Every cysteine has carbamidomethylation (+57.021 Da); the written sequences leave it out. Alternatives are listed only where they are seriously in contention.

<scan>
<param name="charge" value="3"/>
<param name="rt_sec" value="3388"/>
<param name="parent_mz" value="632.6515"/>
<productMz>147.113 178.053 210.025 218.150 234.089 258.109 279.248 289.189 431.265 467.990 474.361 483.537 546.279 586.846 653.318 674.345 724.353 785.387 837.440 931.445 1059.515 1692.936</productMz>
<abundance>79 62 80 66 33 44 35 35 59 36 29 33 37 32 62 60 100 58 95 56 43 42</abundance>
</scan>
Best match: LDRMHALQEQQDAAAAK
ID confidence: 99%
Alternative assignments: nothing close
Modified residues: none | Elemental formula: C78H130N26O27S | Calculated monoisotopic mass: 1894.9319 Da | Cleavages seen: 10 of 16 | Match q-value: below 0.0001 | Protein: Uncharacterized protein (LtaPh_3535400, A0A640KU25) | Neutral mass: 1894.933 Da
Identified fragments: {"147.113": "y1", "218.150": "y2", "258.109": "int. QE", "289.189": "y3", "431.265": "y5", "546.279": "y6", "653.318": "b5", "674.345": "y7", "724.353": "b6", "785.387": "y8-NH3", "837.440": "b7", "931.445": "y9", "1059.515": "y10"}

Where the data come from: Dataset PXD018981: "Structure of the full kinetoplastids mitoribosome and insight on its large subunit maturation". The study covers Leishmania tarentolae and Trypanosoma cruzi cruzi. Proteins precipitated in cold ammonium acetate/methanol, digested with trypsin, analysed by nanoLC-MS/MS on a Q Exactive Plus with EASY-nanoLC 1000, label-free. The protease here was trypsin.